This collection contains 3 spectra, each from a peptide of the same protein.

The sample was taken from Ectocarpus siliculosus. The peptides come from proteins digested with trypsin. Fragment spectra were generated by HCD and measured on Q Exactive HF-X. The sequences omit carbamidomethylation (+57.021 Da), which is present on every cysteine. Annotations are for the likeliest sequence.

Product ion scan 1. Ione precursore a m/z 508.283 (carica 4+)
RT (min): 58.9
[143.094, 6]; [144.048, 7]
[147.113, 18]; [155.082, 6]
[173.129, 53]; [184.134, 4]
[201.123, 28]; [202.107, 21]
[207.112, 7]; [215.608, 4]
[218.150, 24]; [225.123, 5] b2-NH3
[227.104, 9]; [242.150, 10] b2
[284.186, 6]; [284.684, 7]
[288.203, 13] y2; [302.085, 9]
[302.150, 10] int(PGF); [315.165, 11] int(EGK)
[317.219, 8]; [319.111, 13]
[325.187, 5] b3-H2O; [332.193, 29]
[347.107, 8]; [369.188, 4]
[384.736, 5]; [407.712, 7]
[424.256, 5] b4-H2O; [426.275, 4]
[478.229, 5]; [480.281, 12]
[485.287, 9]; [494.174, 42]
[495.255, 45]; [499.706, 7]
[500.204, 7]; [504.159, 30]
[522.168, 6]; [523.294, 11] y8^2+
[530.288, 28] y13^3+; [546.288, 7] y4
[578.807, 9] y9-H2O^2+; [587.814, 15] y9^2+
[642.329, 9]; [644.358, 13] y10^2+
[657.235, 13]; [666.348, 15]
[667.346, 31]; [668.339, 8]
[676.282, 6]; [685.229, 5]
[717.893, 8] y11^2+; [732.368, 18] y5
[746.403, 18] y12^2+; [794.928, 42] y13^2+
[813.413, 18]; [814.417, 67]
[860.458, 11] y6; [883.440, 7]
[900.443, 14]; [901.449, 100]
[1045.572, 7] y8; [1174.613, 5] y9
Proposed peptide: LQTVPGFIEGKKWEEIR
Match probability: 99%
Probable co-eluting peptide: ISFGEYGLK (2+, m/z 507.27): y1 147.11, b2 201.12, y3 317.22, y4 480.28, y6 666.35, y7 813.41, y8 900.44

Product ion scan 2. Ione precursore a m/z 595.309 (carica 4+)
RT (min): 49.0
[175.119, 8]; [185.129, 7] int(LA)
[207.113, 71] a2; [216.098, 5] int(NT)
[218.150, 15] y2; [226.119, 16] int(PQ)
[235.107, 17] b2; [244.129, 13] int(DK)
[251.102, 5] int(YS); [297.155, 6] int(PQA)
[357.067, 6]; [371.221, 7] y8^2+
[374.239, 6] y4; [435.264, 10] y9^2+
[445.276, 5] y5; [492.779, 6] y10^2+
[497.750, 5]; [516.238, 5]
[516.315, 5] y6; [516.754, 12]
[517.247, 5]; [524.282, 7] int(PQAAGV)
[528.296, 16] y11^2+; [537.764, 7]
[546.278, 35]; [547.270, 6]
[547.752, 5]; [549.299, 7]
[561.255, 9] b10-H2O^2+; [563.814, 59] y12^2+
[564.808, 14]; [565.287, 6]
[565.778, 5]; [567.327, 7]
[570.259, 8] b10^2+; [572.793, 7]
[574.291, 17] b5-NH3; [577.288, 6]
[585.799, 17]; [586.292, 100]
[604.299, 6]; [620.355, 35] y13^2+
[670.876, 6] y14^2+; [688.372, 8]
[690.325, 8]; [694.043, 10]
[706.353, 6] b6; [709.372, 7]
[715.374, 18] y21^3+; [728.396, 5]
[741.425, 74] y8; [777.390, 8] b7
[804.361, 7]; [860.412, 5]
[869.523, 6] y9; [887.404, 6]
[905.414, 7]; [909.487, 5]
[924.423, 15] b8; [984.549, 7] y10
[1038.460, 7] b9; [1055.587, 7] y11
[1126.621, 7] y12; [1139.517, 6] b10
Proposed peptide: AYSLRDAM[+15.9949]NTLAADKPQAAGVAK
Match probability: 99%

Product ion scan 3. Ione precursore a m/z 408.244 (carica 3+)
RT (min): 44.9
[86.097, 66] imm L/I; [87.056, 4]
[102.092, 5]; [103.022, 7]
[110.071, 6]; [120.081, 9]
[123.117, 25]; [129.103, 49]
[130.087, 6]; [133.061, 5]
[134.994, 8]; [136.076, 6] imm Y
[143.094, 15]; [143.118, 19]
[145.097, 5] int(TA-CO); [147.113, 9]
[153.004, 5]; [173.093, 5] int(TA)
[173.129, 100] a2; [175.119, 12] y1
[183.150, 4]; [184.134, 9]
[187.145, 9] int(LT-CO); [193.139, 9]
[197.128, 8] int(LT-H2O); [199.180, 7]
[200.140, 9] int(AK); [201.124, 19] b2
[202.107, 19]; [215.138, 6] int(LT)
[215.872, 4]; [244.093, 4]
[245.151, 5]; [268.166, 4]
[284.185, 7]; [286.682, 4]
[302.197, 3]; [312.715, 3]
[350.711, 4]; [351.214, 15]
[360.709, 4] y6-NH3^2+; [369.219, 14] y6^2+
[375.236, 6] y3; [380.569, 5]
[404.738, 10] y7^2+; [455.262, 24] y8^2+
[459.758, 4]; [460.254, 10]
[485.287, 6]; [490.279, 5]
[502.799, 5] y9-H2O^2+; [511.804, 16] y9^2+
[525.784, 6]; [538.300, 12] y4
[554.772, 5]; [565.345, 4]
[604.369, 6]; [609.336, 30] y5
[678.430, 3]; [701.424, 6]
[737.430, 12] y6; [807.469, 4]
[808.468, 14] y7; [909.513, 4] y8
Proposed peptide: SLLTAKAYSLR
Match probability: 99%

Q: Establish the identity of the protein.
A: Extrinsic protein in photosystem II (Esi_0099_0089, D8LUC2).

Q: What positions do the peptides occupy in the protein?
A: LQTVPGFIEGKKWEEIR (129-145), SLLTAKAYSLR (146-156), AYSLRDAMNTLAADKPQAAGVAK (152-174).

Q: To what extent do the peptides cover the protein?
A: 46 of 213 residues; coverage 22%.